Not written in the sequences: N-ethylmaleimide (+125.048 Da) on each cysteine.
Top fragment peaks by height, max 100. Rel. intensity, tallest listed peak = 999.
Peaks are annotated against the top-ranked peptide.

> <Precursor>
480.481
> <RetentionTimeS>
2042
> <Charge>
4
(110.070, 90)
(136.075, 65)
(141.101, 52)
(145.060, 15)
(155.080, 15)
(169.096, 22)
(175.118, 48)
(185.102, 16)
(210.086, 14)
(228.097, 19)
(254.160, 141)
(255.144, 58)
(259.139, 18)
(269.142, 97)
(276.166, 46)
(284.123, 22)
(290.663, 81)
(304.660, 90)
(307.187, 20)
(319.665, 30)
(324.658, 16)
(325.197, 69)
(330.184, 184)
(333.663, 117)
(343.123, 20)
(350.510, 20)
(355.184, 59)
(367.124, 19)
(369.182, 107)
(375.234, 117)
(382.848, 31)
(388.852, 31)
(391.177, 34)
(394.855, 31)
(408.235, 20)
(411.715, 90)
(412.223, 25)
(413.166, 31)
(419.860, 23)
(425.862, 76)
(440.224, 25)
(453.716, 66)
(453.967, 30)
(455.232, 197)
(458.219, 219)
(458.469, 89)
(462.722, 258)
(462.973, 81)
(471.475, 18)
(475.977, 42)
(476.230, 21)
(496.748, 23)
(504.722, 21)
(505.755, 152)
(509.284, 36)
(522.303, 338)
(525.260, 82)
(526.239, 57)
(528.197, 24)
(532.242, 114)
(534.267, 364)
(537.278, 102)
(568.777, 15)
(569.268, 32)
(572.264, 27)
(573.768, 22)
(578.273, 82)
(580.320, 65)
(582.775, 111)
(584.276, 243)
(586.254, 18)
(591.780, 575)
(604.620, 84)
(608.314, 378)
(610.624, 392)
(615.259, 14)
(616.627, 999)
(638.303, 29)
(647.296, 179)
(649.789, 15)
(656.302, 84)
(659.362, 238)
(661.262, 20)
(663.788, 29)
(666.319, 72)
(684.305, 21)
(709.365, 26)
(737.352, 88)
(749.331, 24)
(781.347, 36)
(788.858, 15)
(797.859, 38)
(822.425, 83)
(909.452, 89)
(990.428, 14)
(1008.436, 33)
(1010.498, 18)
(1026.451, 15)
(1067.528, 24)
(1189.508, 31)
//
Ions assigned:
  175.118 y1 +R
  276.166 y2 +T
  375.234 y3 +V
  522.303 y4 +F
  659.362 y5 +H
  330.184 y5(2+)
  822.425 y6 +Y
  411.715 y6(2+)
  909.452 y7 +S
  455.232 y7(2+)
  1010.498 y8 +T
  505.755 y8(2+)
  1067.528 y9 +G
  534.267 y9(2+)
  591.780 y10(2+) +N(deam)
  394.855 y10(3+)
  656.302 y11(2+) +E
  749.331 y13(2+) +GE
  797.859 y14(2+) +P
  532.242 y14(3+)
  584.276 y15(3+) +R
  616.627 y16(3+) +P
  462.722 y16(4+)
  169.096 b2 +AP
  325.197 b3 +R
  608.314 b6 +PGE
  304.660 b6(2+)
  737.352 b7 +E
  369.182 b7(2+)
  259.139 y2-17
  496.748 y8-18(2+)
  525.260 y9-18(2+)
  582.775 y10-18(2+)
  647.296 y11-18(2+)
  788.858 y14-18(2+)
  307.187 b3-18
  141.101 a2
  580.320 a6
  709.365 a7
  475.977 p-18(4+)
  155.080 internal PG
  254.160 internal PR
  284.123 internal PGE
  408.235 internal PRPG
  413.166 internal PGEE
  440.224 internal RPGE
  537.278 internal PRPGE
  666.319 internal PRPGEE
  110.070 immonium H
  136.075 immonium Y
  462.973 y16(4+) isotope
  476.230 p-18(4+) isotope
Putative peptide: APRPGEEN(deam)GTSYHFVTR (confidence 0.99)
PTMs: deamidation on N8; Formula: C83H123N25O28; Monoisotopic mass: 1917.8969 Da; Matched intensity: 74%; Cleavages seen: 15 of 16; Measured neutral mass: 1917.895 Da; Residues the ladder does not order: G5-E6

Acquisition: Species in the dataset: Yarrowia lipolytica and Rhodotorula toruloides. Sample details: strain: IFO0880; material: cells; method: label-free data-dependent acquisition, Orbitrap Fusion Lumos. Digestion of the proteins employed trypsin. The peptide ions were fragmented by HCD.